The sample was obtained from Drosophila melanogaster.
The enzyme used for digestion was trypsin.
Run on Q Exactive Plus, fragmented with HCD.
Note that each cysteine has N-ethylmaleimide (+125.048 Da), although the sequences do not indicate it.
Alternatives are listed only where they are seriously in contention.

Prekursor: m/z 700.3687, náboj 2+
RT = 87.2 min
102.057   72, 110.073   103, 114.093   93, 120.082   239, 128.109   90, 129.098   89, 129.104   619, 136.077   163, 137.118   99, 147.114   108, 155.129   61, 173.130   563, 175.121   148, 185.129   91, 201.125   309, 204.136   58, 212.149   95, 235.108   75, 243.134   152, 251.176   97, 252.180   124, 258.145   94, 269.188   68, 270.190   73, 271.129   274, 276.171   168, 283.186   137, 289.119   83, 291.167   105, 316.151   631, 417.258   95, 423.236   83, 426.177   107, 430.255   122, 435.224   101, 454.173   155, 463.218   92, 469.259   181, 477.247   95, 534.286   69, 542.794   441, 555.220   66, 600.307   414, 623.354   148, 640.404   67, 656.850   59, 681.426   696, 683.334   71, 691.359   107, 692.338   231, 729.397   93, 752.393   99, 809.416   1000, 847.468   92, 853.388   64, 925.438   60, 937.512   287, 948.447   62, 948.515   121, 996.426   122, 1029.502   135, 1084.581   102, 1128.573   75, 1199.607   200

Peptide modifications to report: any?
No modification to report.

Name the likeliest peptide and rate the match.
SIDFKGESITFR (0.99)

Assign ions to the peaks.
175.121: y1
423.236: y3
623.354: y5
752.393: y6
809.416: y7
937.512: y8
469.259: y8^2+
1084.581: y9
542.794: y9^2+
1199.607: y10
600.307: y10^2+
656.850: y11^2+
201.125: b2
316.151: b3
463.218: b4
534.286: y9-NH3^2+
173.130: a2
435.224: a4
691.359: prec-H2O^2+
276.171: int FK
102.057: imm E
120.082: imm F